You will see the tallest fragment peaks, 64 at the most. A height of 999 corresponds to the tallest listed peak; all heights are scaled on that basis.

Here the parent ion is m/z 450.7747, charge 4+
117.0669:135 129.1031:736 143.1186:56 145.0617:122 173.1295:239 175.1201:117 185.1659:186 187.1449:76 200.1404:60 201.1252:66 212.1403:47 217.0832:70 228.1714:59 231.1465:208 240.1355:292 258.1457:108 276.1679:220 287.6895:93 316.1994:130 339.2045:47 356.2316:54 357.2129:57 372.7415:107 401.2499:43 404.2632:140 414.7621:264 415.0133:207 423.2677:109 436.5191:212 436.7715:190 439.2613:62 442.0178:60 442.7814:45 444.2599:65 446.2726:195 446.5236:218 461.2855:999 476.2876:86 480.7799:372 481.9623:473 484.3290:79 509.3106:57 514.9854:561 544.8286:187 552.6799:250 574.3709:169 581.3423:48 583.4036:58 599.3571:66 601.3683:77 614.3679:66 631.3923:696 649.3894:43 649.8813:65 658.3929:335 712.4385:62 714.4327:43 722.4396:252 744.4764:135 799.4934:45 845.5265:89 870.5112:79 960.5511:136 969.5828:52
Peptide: GSLVKNLKDTLGLGKTR (very strong)
Modified residues: none
Molecular formula: C78H142N24O24
Monoisotopic mass: 1799.0629 Da
Cleavages seen: 16 of 16
Neutral mass: 1799.070 Da
Matched peaks: 117.0669 a2, 145.0617 b2, 173.1295 int(SL-CO), 175.1201 y1, 201.1252 int(SL), 217.0832 int(DT), 228.1714 int(VK), 231.1465 y4++, 240.1355 b3-H2O, 258.1457 b3, 276.1679 y2, 287.6895 y5++, 316.1994 y6++, 339.2045 b4-H2O, 356.2316 int(KNL), 357.2129 b4, 372.7415 y7++, 401.2499 y11+++, 404.2632 y3, 414.7621 y15++++, 415.0133 y15++++ isotope, 423.2677 y8++, 436.5191 y16++++, 436.7715 y16++++ isotope, 439.2613 y12+++, 444.2599 y4-NH3, 446.2726 parent-H2O++++, 446.5236 parent-NH3++++, 461.2855 y4, 480.7799 y9++, 481.9623 y13+++, 484.3290 int(KNLK), 514.9854 y14+++, 544.8286 y10++, 552.6799 y15+++, 574.3709 y5, 581.3423 b6-H2O, 599.3571 b6, 601.3683 y11++, 614.3679 y6-NH3, 631.3923 y6, 649.3894 y12-H2O++, 649.8813 y12-NH3++, 658.3929 y12++, 712.4385 b7, 722.4396 y13++, 744.4764 y7, 845.5265 y8, 960.5511 y9

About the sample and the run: The origin of the sample is Homo sapiens. The proteins had been digested by trypsin. Fragmentation: HCD.